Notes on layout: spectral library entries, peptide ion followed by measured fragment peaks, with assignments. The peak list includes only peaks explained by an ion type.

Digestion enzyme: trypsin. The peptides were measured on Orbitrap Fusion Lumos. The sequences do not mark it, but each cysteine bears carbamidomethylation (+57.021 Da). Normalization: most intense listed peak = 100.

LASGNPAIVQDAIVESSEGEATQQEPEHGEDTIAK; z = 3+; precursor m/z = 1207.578
1096.525 | 100 "y10+"
426.195 | 38 "b5-NH3+"
282.180 | 33 "PAI internal"
594.288 | 30 "b7-NH3+"
733.368 | 25 "y7+"
169.097 | 23 "PA internal"
870.436 | 21 "y8+"
611.312 | 20 "b7+"
1336.601 | 20 "y12-NH3+"
707.373 | 17 "b8-NH3+"
523.249 | 17 "b6-NH3+"
259.104 | 17 "SGN internal"
1225.570 | 16 "y11+"
540.276 | 15 "b6+"
218.150 | 15 "y2+"
185.128 | 14 "b2+"
3178.465 | 13 "y30+"
443.221 | 12 "b5+"
432.280 | 11 "y4+"
381.248 | 10 "PAIV internal"
724.407 | 10 "b8+"
624.334 | 9 "PAIVQD internal"
1481.681 | 9 "y13+"
157.133 | 8 "a2+"
228.133 | 7 "VQ internal"
1464.668 | 7 "y13-NH3+"
330.140 | 7 "ASGN internal"
547.309 | 6 "y5+"
823.468 | 6 "b9+"
665.251 | 6 "PEHGED internal"
147.112 | 6 "y1+"
1391.117 | 6 "y26-NH3++"
141.102 | 5 "PA-CO internal"
509.307 | 5 "PAIVQ internal"
283.141 | 5 "NPA internal"
1078.512 | 5 "y10-H2O+"
1353.623 | 5 "y12+"
343.162 | 5 "VQD internal"
129.102 | 4 "y1-H2O+"
1079.484 | 4 "y10-NH3+"
356.155 | 4 "SGNP internal"
130.086 | 4 "y1-NH3+"
272.159 | 4 "b3+"
215.139 | 4 "TI internal"
212.103 | 4 "NP internal"
529.301 | 3 "y5-H2O+"
217.082 | 3 "ES internal"
593.302 | 3 "b7-H2O+"
258.109 | 3 "QE internal"
Match probability: 0.98